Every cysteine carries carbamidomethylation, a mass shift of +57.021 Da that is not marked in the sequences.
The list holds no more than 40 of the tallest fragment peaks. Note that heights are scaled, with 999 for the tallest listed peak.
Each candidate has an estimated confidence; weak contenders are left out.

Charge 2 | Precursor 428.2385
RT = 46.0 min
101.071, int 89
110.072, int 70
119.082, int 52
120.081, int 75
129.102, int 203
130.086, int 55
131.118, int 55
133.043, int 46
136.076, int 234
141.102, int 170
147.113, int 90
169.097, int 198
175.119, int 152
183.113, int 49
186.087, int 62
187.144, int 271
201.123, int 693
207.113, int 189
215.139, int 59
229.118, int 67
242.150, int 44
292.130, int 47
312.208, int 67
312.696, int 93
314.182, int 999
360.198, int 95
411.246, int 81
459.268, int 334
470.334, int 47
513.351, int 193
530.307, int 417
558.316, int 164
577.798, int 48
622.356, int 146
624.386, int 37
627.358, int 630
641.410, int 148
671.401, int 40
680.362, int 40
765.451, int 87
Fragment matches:
y1+	175.119
y3+	360.198
y4+	459.268
y5+	530.307
y6+	627.358
y6++	314.182
b2+	229.118
a2+	201.123
internal-PA-CO	141.102
internal-PA	169.097
internal-NA	186.087
ID: DLPAVNAR
Confidence in the match: 0.99
Also possible: none found
Calculated monoisotopic mass: 854.4610 Da; Error: +1.7 ppm; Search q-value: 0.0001; Stretches of unproven order: D1-L2, N6-A7

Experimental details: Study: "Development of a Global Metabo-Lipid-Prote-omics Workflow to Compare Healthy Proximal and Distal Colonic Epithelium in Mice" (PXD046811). Species sampled: Mus musculus. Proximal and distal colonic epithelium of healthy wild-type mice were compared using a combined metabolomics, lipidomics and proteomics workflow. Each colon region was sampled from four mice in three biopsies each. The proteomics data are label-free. Recorded for this sample: genotype: wild type; health: healthy. enzyme=trypsin. MS2 spectra: HCD, acquired on Q Exactive HF-X.